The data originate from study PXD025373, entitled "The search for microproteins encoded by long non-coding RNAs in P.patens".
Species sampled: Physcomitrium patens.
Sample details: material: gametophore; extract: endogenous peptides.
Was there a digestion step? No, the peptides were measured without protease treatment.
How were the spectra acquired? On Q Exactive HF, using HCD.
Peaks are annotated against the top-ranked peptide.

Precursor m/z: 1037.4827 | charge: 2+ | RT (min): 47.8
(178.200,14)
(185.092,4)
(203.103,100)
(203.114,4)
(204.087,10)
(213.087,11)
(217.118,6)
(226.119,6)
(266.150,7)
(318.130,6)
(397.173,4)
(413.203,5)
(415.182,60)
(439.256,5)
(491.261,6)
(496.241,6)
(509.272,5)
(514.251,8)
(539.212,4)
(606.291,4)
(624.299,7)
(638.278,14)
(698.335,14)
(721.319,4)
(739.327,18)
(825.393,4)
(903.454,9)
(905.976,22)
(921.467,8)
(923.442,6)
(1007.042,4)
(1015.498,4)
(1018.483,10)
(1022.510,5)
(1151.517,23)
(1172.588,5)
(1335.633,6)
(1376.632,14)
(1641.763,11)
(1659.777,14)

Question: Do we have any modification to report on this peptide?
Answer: No, none to report.

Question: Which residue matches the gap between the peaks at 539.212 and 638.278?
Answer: Taking the difference yields 99.066, in agreement with valine (V), residue mass 99.068.

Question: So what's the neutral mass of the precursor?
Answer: Evaluating 2 × (m/z − 1.00728) gives 2072.951 Da.

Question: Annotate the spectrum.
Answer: y2 203.10 | y3 318.13 | y4 415.18 | y5 514.25 | y7 698.34 | y9 923.44 | y13 1335.63 | b2 213.09 | b5 539.21 | b6 638.28 | b7 739.33 | b11 1151.52 | b13 1376.63 | b16 1659.78 | y4-18 397.17 | y5-18 496.24 | b7-18 721.32 | b10-18 1018.48 | b16-18 1641.76 | a2 185.09 | PQ internal 226.12 | PDVT internal 413.20 | PQPSV internal 509.27 | PNPDVT internal 624.30

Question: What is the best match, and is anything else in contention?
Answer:
1) DPNPDVTPSIDPQPSVPDPS (99%)

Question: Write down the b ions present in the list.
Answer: b2, b5, b6, b7, b11, b13 and b16.